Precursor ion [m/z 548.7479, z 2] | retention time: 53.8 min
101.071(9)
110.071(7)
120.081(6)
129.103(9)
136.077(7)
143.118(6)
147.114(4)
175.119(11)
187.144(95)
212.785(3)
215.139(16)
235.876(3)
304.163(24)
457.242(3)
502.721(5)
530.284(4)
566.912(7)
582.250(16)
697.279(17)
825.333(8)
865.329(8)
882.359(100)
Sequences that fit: {"TLGQDYDER": "99%"}
Modifications: none
Error: -1.8 ppm
Cleavages seen: 6 of 8
Protein: Prohibitin-2 (PHB2, P50085)
Organism: Saccharomyces cerevisiae
Observed mass: 1095.481 Da
Assigned peaks: 101.071 immonium Q; 136.077 immonium Y; 175.119 y1; 187.144 a2; 215.139 b2; 304.163 y2; 582.250 y4; 697.279 y5; 825.333 y6; 865.329 y7-17; 882.359 y7

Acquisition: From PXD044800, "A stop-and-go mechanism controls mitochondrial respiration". The material is from Saccharomyces cerevisiae. Peptides were produced with trypsin as the protease. Source instrument: Orbitrap Exploris 480.